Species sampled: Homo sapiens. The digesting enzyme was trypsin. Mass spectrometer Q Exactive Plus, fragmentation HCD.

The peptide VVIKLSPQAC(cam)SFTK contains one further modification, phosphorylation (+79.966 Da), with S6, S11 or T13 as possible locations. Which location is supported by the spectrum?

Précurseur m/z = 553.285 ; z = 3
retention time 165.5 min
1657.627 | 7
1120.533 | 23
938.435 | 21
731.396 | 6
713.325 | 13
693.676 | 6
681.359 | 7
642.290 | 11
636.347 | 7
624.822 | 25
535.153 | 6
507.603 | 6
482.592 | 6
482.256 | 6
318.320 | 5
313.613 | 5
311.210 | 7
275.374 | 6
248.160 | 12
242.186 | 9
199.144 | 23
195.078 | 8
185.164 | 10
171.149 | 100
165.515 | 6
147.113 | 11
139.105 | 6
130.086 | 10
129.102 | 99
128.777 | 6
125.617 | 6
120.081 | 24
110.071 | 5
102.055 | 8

The site is S6: VVIKLS(ph)PQAC(cam)SFTK. For y5 at 642.290, y6 at 713.325 and y8 at 938.435, S6 gives a match and placement on S11 gives none. S6, not T13, is consistent with y2 at 248.160, y6 at 713.325 and y8 at 938.435.

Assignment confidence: 0.99
Assignments:
147.113	y1 +K
248.160	y2 +T
482.256	y4 +SF
642.290	y5 +C(cam)
713.325	y6 +A
938.435	y8 +PQ
199.144	b2 +VV
129.102	y1-H2O
130.086	y1-NH3
1120.533	y10-H3PO4
624.822	y11-H3PO4++
681.359	y12-H3PO4++
171.149	a2
242.186	internal IK
120.081	imm. F